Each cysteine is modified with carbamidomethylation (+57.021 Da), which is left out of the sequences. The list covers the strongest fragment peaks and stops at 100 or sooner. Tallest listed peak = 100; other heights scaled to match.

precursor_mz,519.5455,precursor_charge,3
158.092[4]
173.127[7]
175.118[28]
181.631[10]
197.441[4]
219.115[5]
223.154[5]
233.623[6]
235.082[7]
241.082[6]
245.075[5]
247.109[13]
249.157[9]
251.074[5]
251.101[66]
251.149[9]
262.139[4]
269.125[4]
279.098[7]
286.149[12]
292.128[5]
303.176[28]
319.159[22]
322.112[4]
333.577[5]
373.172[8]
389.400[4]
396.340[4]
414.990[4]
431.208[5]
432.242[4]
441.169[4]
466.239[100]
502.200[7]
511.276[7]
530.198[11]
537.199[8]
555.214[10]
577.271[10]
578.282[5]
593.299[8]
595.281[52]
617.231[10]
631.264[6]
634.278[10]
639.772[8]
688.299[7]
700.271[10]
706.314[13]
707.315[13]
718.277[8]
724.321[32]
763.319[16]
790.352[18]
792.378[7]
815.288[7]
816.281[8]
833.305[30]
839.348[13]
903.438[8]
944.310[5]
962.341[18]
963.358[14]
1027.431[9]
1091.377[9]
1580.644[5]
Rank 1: DYNHSTDEEYQR (prob. 99%)
Chemical formula: C64H89N19O27
Calculated mass: 1555.6175 Da
Intensity explained: 66%
Cleavages seen: 9 of 11
Residues whose order the peaks leave open: D1-Y2, N3-H4
Fragment matches: y1+ (175.118), y2+ (303.176), y3+ (466.239), y3++ (233.623), y4+ (595.281), y5+ (724.321), y6+ (839.348), y8+ (1027.431), y10++ (639.772), b2+ (279.098), b4+ (530.198), b5+ (617.231), b6+ (718.277), b7+ (833.305), b8+ (962.341), b9+ (1091.377), y1-NH3+ (158.092), y2-NH3+ (286.149), y4-H2O+ (577.271), y5-H2O+ (706.314), y10-NH3++ (631.264), b6-H2O+ (700.271), b7-H2O+ (815.288), b7-NH3+ (816.281), b9-H2O++ (537.199), a2+ (251.101), a4+ (502.200), internal DE (245.075), internal YQ (292.128), internal HSTD (441.169)

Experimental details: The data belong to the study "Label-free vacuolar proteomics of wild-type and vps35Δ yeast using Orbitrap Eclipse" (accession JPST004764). Sampled organism(s): Saccharomyces cerevisiae. Enzymatic digestion was performed using trypsin. Recorded with HCD fragmentation (instrument: Orbitrap Eclipse).